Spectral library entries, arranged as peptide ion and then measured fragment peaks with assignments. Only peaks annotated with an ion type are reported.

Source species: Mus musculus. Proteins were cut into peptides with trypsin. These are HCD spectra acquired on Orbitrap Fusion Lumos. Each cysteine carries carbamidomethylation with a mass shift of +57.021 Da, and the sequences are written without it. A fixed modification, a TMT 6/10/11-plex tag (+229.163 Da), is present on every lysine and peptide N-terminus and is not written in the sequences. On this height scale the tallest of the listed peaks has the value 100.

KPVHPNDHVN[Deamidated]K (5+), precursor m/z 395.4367
184.108,"3.2" "internal PN-CO"
209.140,"5.5" "internal VH-CO"
212.103,"9.6" "internal PN"
225.098,"10.1" "internal DH-CO"
230.170,"50.1" "cleaved tag"
237.134,"3.4" "internal VH"
253.093,"7.8" "internal DH"
294.218,"42.7" "b1²⁺"
327.130,"27.6" "internal PND"
334.188,"3.0" "internal PVH"
342.744,"12.1" "b2²⁺"
352.162,"3.5" "internal DHV"
364.219,"5.7" "y4²⁺"
367.136,"8.9" "internal NDH"
376.276,"100.0" "y1"
392.278,"56.3" "b3²⁺"
416.248,"4.7" "b7³⁺"
416.583,"6.5" "b7³⁺ isotope"
460.808,"41.8" "b4²⁺"
464.189,"16.1" "internal HPND"
466.203,"3.1" "internal NDHV"
473.293,"2.8" "y2-H2O"
474.276,"12.6" "y2-NH3"
478.753,"2.9" "y6²⁺"
491.303,"94.0" "y2"
527.280,"4.6" "y7²⁺"
559.433,"5.8" "a1"
563.257,"2.6" "internal PNDHV"
566.357,"3.4" "b6²⁺"
566.856,"4.7" "b6²⁺ isotope"
587.428,"19.2" "b1"
590.371,"23.7" "y3"
623.869,"12.0" "b7²⁺"
624.370,"12.4" "b7²⁺ isotope"
727.428,"2.2" "y4"
755.553,"9.5" "a3"
783.549,"10.9" "b3"
920.608,"2.6" "b4"
P(correct): 99%